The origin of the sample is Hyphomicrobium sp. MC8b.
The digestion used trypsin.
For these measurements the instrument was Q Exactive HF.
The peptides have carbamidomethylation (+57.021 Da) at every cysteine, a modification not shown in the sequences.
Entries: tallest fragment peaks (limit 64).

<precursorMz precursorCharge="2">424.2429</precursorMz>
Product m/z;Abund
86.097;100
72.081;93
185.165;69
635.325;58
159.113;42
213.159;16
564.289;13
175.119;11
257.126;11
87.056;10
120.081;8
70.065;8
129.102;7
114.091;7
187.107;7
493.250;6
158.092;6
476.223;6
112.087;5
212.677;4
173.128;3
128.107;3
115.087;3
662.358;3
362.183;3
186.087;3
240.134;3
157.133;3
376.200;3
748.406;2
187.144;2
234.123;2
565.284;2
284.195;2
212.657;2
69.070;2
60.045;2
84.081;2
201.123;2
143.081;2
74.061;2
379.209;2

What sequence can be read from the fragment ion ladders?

The neutral mass calculated from the precursor m/z 424.2429 and charge 2+ is 846.471 Da.

The y ions, taken from the C-terminus, build up from water plus a proton (19.018):
y1 175.119: +156.101 = R
y3 379.209: +204.090 = perhaps F + G (order unknown)
y4 493.250: +114.041 = N
y5 564.289: +71.039 = A
y6 635.325: +71.036 = A
y7 748.406: +113.081 = L/I
What remains between the final y ion and the whole peptide (MH+)? 99.07 = V

Reading the b ions from the N-terminus, with a proton (1.007) as the start:
b2 213.159: +212.152 = perhaps L/I + V (order unknown)
b3 284.195: +71.036 = A

These steps get as far as VLAAN<204.090>R, leaving the gaps open. L stands for leucine or isoleucine, which have the same mass.

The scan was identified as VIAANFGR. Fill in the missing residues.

Gap 204.090 -> FG (204.090)
Calculated mass 846.471 Da; observed 846.471 Da.

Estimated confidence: 0.99
Fragment assignments:
72.08 → imm(V)
86.10 → imm(L/I)
87.06 → imm(N)
112.09 → imm(R-NH3)
115.09 → internal-AA-CO
120.08 → imm(F)
143.08 → internal-AA
158.09 → y1-NH3
175.12 → y1
185.17 → a2
186.09 → internal-AN
213.16 → b2
257.13 → internal-AAN
284.20 → b3
362.18 → y3-NH3
379.21 → y3
476.22 → y4-NH3
493.25 → y4
564.29 → y5
635.33 → y6
748.41 → y7